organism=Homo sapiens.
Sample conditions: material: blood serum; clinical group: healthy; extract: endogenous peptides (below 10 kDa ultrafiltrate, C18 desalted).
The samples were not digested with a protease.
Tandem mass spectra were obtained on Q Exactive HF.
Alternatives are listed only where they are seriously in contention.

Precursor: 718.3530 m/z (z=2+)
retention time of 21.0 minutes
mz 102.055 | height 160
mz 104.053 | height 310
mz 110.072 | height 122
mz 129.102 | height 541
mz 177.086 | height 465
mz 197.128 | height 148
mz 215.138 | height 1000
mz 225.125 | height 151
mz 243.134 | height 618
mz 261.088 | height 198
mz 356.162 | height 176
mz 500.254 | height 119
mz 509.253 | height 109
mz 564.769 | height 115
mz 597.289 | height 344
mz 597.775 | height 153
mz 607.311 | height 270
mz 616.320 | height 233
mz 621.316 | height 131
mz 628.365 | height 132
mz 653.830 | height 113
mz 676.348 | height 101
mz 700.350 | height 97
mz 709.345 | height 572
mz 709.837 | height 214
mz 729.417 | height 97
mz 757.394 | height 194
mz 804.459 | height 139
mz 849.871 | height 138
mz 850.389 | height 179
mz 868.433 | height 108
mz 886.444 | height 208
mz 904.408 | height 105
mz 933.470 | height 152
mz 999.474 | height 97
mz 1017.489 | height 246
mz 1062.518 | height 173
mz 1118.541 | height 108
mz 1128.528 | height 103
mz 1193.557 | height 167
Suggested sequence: ELMEEKKEEITG
Probability correct: 99%
Not ruled out: -
Modified residues: none
Error: +0.2 ppm
Bond coverage: 6 of 11
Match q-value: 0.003
Organism: Homo sapiens
Neutral mass: 1434.691 Da
Order taken from the database: E4-K6, K7-E8, E9-I10, T11-G12
Ions assigned:
177.086 y2
676.348 y6
1062.518 y9
1193.557 y10
597.289 y10^2+
653.830 y11^2+
243.134 b2
1017.489 b8
509.253 b8^2+
225.125 b2-18
356.162 b3-18
999.474 b8-18
1128.528 b9-18
564.769 b9-18^2+
102.055 a1
215.138 a2
709.345 parent-18^2+
709.837 parent-17^2+
261.088 int(ME)
104.053 imm. M